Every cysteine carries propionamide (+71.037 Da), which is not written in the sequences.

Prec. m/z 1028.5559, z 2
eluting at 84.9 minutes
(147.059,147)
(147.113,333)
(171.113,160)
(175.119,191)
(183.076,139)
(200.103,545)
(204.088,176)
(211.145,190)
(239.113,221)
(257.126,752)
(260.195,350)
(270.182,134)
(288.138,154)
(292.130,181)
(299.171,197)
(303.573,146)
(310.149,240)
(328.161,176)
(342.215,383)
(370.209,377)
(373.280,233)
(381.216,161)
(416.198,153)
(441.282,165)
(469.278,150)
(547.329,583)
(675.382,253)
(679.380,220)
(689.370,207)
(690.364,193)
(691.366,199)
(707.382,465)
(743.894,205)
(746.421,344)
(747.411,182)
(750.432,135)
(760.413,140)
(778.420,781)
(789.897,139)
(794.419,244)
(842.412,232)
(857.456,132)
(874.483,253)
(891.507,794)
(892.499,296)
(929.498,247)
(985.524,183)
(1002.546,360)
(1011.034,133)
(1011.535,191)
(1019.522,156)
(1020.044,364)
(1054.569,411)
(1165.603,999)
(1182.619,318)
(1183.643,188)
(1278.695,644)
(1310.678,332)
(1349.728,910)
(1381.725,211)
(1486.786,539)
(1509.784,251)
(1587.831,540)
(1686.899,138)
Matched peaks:
147.11 → y1 +K
260.20 → y2 +L
373.28 → y3 +L
547.33 → y4 +C
675.38 → y5 +Q
746.42 → y6 +A
874.48 → y7 +Q
1002.55 → y8 +Q
1165.60 → y9 +Y
1278.70 → y10 +I
1349.73 → y11 +A
1486.79 → y12 +H
743.89 → y12²⁺
1587.83 → y13 +T
794.42 → y13²⁺
1686.90 → y14 +V
200.10 → b2 +AQ
257.13 → b3 +G
370.21 → b4 +L
469.28 → b5 +V
707.38 → b7 +TH
778.42 → b8 +A
891.51 → b9 +I
1054.57 → b10 +Y
1182.62 → b11 +Q
1310.68 → b12 +Q
1381.73 → b13 +A
691.37 → b13²⁺
1509.78 → b14 +Q
842.41 → b15²⁺ +C
857.46 → y7-NH3
985.52 → y8-NH3
183.08 → b2-NH3
239.11 → b3-H2O
689.37 → b7-H2O
690.36 → b7-NH3
760.41 → b8-H2O
342.22 → a4
441.28 → a5
750.43 → a8
1020.04 → parent-NH3²⁺
171.11 → internal GL
270.18 → internal GLV
288.14 → internal CL
292.13 → internal YQ
299.17 → internal QGL
310.15 → internal THA
328.16 → internal QQA
416.20 → internal QCL
Plausible peptides:
* AQGLVTHAIYQQAQCLLK (very high, 99%)
PTMs: only the fixed ones; Formula: C91H150N26O26S; Matched intensity: 86%; Backbone bonds with an ion: 16 of 17; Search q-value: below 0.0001

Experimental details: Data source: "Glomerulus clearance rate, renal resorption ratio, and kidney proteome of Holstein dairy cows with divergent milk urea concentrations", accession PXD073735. The origin of the sample is Bos taurus. The digest was prepared with trypsin. MS used: Q Exactive HF.